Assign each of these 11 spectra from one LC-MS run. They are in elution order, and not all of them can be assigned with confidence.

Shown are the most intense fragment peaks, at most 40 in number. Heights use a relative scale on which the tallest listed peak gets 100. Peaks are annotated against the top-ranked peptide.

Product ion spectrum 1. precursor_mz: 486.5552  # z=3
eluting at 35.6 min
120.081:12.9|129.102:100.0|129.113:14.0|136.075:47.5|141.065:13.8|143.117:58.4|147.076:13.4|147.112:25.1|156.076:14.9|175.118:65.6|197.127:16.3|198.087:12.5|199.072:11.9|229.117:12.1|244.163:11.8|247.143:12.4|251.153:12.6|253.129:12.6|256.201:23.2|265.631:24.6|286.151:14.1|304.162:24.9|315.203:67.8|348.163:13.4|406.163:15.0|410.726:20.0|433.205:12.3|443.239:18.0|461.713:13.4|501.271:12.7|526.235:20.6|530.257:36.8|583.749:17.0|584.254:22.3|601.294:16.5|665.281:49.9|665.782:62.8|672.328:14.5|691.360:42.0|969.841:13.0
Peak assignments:
mz,ion
175.118,y1
304.162,y2
433.205,y3
530.257,y4
265.631,y4^2+
601.294,y5
672.328,y6
461.713,y8^2+
526.235,y9^2+
583.749,y10^2+
665.281,y11^2+
286.151,y2-18
129.113,immonium R
136.075,immonium Y
584.254,y10^2+ iso1
665.782,y11^2+ iso1
What it could be:
1. KYDEIDAAPEER, carrying a sodium ion in place of a proton (+21.982 Da) at an undetermined site, good

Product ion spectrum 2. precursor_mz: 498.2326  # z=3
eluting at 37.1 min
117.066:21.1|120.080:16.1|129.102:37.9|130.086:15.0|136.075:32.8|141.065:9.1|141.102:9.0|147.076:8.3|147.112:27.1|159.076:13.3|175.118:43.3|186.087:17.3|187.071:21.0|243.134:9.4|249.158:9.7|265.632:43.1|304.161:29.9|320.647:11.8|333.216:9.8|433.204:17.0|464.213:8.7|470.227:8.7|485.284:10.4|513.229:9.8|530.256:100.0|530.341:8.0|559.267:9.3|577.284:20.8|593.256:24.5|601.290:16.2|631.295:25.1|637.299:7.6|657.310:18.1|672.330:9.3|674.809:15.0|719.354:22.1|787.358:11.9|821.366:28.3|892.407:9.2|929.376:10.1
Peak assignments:
mz,ion
175.118,y1
304.161,y2
433.204,y3
530.256,y4
265.632,y4^2+
601.290,y5
672.330,y6
787.358,y7
464.213,b3
593.256,b4
821.366,b6
892.407,b7
513.229,y4-17
159.076,DA-28 internal
187.071,DA internal
243.134,EI internal
136.075,immonium Y
What it could be:
1. [Carbamidomethyl]-KYDEIDAAPEER, speculative
2. KYD[Carbamidomethyl]EIDAAPEER, speculative
The doubt is over which residue is modified.

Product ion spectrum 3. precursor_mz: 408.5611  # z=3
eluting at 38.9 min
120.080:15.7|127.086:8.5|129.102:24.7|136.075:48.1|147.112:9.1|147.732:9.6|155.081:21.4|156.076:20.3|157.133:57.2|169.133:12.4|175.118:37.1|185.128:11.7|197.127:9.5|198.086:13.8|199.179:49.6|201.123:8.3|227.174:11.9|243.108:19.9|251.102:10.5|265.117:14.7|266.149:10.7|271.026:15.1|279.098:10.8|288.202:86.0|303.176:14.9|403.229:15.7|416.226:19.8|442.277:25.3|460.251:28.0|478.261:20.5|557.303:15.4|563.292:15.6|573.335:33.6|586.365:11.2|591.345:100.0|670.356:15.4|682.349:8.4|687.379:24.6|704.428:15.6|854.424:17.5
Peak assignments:
mz,ion
147.112,y1
854.424,y7
185.128,b2
129.102,y1-18
201.123,y2-17
157.133,a2
136.075,immonium Y
What it could be:
1. AIALSEKYEAK at M+1, tentative

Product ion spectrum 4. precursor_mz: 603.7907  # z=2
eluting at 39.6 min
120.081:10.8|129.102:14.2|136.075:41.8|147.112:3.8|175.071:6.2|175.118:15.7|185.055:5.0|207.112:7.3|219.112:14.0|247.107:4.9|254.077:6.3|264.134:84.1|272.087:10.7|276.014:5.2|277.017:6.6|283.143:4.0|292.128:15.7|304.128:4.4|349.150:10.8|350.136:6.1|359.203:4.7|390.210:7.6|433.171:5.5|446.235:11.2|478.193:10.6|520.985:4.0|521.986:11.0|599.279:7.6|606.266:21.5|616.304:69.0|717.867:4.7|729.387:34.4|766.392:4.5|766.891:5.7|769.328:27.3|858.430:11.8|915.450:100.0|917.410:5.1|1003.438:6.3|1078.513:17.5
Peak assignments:
mz,ion
175.118,y1
390.210,y3
616.304,y5
729.387,y6
858.430,y7
915.450,y8
1078.513,y9
292.128,b2
349.150,b3
478.193,b4
599.279,y5-17
264.134,a2
350.136,YGE internal
136.075,immonium Y
What it could be:
1. [Carbamidomethyl]-AYGELPENTR, fair

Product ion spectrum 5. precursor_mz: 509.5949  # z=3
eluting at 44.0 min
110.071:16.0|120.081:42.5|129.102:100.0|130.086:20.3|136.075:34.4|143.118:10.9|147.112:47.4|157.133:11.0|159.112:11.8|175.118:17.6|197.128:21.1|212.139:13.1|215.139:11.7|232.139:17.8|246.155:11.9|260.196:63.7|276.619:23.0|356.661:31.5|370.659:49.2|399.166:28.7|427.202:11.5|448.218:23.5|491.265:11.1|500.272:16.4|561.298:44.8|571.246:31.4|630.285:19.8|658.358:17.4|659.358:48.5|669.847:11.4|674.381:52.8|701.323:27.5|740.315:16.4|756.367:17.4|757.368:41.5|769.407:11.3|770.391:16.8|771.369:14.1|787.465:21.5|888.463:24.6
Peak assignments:
mz,ion
175.118,y1
232.139,y2
448.218,y4
561.298,y5
674.381,y6
787.465,y7
669.847,y11^2+
740.315,b6
370.659,b6^2+
427.202,b7^2+
110.071,immonium H
136.075,immonium Y
What it could be:
1. STHGYH[Carbamidomethyl]IILSEGR, speculative
2. STH[Carbamidomethyl]GYHIILSEGR, speculative
The doubt is over which residue is modified.

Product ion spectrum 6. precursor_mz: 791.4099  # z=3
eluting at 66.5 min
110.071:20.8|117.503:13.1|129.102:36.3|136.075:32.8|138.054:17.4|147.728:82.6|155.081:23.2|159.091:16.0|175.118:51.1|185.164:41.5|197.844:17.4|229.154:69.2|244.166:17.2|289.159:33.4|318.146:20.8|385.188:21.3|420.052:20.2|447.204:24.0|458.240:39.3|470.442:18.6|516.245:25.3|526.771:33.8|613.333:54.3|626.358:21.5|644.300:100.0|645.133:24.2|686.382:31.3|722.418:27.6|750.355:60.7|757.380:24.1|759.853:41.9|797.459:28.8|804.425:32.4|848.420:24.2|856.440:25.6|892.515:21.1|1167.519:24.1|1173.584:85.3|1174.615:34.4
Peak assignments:
mz,ion
175.118,y1
289.159,y2
644.300,y5
757.380,y6
856.440,y7
1173.584,y10
797.459,b7
318.146,PGY internal
136.075,immonium Y
What it could be:
1. KLQQTPTPMATPGYVIPEENR at M+2, good
Calculated monoisotopic mass: 2369.2049 Da
Matched intensity: 30%

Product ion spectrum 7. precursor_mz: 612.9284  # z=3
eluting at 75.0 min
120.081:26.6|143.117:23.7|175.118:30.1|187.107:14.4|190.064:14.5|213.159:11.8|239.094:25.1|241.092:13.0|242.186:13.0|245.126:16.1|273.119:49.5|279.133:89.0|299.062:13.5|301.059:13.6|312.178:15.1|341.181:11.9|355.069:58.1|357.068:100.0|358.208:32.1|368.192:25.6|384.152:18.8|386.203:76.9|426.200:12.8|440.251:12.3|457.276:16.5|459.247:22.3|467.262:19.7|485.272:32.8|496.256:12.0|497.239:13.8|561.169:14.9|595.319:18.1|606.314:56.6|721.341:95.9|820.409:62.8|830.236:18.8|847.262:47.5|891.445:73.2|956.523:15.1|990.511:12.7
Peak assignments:
mz,ion
175.118,y1
312.178,y2
459.247,y3
606.314,y4
721.341,y5
820.409,y6
891.445,y7
990.511,y8
561.169,b4
847.262,b7
830.236,b7-17
190.064,a1
120.081,immonium F
What it could be:
1. [Carbamidomethyl]-C[Carbamidomethyl]NNDNGDVAVDFFHR, fair

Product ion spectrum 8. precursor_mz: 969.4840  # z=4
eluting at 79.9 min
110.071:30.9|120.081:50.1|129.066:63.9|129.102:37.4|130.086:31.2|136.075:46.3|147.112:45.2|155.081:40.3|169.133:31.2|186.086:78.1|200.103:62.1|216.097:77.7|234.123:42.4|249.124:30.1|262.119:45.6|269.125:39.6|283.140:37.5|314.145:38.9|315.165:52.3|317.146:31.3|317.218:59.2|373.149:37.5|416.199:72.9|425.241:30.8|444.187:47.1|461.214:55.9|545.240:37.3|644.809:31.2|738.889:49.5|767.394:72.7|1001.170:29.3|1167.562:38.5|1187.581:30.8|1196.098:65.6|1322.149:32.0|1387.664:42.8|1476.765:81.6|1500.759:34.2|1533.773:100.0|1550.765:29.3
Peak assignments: none made
What it could be: unknown

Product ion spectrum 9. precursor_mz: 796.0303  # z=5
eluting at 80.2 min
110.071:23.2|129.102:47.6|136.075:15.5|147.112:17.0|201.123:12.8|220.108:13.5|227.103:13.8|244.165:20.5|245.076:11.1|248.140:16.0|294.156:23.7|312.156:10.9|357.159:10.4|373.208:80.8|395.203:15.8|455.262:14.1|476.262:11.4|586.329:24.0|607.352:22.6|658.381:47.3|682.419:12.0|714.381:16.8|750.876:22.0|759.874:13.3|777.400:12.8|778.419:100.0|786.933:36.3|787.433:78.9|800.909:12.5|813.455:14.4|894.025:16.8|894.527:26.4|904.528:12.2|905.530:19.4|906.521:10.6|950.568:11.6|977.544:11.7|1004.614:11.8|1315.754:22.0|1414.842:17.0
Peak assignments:
mz,ion
147.112,y1
373.208,y3
682.419,y6
894.025,y16^2+
950.568,y17^2+
294.156,b2
395.203,b3
607.352,b5
759.874,b13^2+
476.262,b4-18
750.876,b13-18^2+
800.909,b14-17^2+
129.102,a1
110.071,immonium H
894.527,y16^2+ iso1
What it could be:
1. [Carbamidomethyl]-VHTVLISTQHDETVTNDEIAADLKEHVIKPVIPEK, speculative
2. VH[Carbamidomethyl]TVLISTQHDETVTNDEIAADLKEHVIKPVIPEK, speculative
The doubt is over which residue is modified.

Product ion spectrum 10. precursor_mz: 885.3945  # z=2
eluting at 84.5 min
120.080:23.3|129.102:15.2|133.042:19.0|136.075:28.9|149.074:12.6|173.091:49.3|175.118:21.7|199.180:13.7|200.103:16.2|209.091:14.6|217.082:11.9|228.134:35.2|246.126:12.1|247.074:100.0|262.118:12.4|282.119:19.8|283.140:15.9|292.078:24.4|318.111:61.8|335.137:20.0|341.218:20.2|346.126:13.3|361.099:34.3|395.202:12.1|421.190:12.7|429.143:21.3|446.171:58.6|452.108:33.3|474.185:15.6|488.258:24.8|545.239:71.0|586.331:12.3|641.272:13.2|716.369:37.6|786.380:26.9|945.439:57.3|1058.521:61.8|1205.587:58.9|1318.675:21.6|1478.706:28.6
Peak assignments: none made
What it could be: none found

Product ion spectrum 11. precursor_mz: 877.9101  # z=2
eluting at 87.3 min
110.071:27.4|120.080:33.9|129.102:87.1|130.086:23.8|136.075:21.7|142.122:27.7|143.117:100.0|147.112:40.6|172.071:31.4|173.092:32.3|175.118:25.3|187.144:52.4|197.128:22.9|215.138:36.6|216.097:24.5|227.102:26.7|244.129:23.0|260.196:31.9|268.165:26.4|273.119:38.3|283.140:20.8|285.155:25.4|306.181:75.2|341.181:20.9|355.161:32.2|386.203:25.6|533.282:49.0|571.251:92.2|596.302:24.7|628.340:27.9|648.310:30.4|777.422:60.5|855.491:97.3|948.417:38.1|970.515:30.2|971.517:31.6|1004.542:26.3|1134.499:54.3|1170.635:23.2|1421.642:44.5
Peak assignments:
mz,ion
175.118,y1
533.282,y4
648.310,y5
948.417,y8
1134.499,y9
1421.642,y12
143.117,a1
306.181,a2
136.075,immonium Y
What it could be:
1. [Carbamidomethyl]-LYSSLWNADDWATR, speculative
2. [Carbamidomethyl]-IYSSLWNADDWATR, speculative
Mass alone cannot separate the I and L versions.

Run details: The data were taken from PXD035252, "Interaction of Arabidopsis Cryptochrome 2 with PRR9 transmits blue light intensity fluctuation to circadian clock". Sample source (organism): Arabidopsis thaliana. Experimental condition: genotype: PRR9:PRR9-GFP transgenic; material: seedlings; treatment: blue light 40 µmol m-2 s-1; time: 5 h blue light from ZT0 (ZT5); medium: MS medium with 3% sucrose; extract: GFP-Trap immunoprecipitation of PRR9-GFP, on-bead trypsin digest. Cleavage enzyme: trypsin. MS instrument: Orbitrap Fusion Lumos | fragmentation: HCD.